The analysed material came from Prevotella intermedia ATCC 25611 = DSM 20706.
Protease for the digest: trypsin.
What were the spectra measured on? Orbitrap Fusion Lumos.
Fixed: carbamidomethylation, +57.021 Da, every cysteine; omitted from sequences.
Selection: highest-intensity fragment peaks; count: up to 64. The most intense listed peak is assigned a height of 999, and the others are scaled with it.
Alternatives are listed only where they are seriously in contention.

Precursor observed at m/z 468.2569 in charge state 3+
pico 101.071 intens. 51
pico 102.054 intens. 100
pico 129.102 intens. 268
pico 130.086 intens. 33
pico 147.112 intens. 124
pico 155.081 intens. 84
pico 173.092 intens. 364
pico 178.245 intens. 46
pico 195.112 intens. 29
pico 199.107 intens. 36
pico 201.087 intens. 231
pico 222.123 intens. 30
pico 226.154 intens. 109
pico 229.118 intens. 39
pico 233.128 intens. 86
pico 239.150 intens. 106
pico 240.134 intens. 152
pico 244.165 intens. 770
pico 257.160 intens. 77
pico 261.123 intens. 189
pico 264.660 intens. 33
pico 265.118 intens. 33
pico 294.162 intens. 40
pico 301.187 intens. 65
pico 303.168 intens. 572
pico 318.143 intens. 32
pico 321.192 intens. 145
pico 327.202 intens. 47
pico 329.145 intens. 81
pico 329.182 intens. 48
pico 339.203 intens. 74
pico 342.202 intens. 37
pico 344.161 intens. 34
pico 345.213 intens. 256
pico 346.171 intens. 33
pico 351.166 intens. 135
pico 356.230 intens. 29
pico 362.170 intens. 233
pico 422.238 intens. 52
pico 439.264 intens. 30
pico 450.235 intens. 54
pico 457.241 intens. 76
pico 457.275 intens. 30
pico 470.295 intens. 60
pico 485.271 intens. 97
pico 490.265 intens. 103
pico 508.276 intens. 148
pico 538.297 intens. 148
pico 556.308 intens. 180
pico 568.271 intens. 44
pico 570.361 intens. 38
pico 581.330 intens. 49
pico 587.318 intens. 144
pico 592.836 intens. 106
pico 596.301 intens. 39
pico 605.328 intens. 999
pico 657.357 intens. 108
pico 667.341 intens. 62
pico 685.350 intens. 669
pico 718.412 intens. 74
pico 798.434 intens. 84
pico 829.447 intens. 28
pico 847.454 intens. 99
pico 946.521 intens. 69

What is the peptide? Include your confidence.
- AEQKVEIPYTPK - 0.99

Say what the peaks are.
| m/z | ion |
|---|---|
| 101.07 | imm. Q |
| 102.05 | imm. E |
| 129.10 | y1-H2O |
| 130.09 | y1-NH3 |
| 147.11 | y1 |
| 173.09 | a2 |
| 199.11 | internal TP |
| 201.09 | b2 |
| 226.15 | y2-H2O |
| 229.12 | internal VE |
| 233.13 | internal PY-CO |
| 244.17 | y2 |
| 257.16 | internal QK |
| 261.12 | internal PY |
| 265.12 | internal YT |
| 294.16 | y5-H2O²⁺ |
| 303.17 | y5²⁺ |
| 327.20 | y3-H2O |
| 329.15 | b3 |
| 342.20 | internal VEI |
| 344.16 | internal PYT-H2O |
| 345.21 | y3 |
| 356.23 | internal QKV |
| 362.17 | internal PYT |
| 457.24 | b4 |
| 470.30 | internal KVEI |
| 485.27 | internal EQKV |
| 490.27 | y4-H2O |
| 508.28 | y4 |
| 538.30 | b5-H2O |
| 556.31 | b5 |
| 587.32 | y5-H2O |
| 592.84 | y10-H2O²⁺ |
| 605.33 | y5 |
| 657.36 | y11-H2O²⁺ |
| 667.34 | b6-H2O |
| 685.35 | b6 |
| 718.41 | y6 |
| 798.43 | b7 |
| 829.45 | y7-H2O |
| 847.45 | y7 |
| 946.52 | y8 |

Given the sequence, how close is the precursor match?
m/z calculated: 468.2574. Resulting error: -1.1 ppm.